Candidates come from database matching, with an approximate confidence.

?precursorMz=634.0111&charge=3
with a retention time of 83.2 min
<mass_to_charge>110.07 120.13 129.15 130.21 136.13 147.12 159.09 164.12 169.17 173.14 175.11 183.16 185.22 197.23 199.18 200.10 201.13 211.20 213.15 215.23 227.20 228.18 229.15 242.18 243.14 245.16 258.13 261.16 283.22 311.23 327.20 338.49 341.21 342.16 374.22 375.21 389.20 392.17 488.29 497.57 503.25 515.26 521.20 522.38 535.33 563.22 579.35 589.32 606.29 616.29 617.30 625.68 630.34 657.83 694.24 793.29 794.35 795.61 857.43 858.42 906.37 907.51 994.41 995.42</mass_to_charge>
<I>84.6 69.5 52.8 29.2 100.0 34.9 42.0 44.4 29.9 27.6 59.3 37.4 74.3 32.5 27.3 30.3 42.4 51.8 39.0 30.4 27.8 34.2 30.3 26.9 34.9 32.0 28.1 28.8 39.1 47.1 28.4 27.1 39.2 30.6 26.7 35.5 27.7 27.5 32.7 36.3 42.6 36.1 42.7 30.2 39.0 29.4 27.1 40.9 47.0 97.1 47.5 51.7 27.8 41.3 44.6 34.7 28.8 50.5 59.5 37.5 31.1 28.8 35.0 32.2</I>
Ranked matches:
#1 (+26.02)-HFGPTQVLHNIDLNIR | 80%
#2 something unlisted | 20%
Precursor neutral mass: 1899.011 Da
Matched peaks:
110.07 → H immonium
120.13 → F immonium
136.13 → a(1)+
164.12 → b(1)+
175.11 → y(1)+
258.13 → y(4)++
283.22 → a(2)+
311.23 → b(2)+
515.26 → y(4)+
579.35 → b(10)++
630.34 → y(5)+
694.24 → b(6)+
795.61 → y(14)++
857.43 → y(7)+
858.42 → y(7)+ 13C

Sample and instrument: Species sampled: Salmonella phage SPN3US. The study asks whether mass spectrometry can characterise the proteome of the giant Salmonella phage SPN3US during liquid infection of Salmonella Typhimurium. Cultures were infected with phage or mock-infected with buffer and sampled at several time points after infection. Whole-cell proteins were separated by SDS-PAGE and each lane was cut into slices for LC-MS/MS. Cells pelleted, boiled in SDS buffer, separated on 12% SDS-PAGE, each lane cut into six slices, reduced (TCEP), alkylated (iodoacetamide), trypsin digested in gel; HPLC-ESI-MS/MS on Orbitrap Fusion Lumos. Recorded for this sample: material: cells; medium: M9CA medium with glucose. The peptides come from proteins digested with trypsin. The data come from Orbitrap Fusion Lumos. Low-resolution MS/MS; allow 0.5 m/z on fragment masses.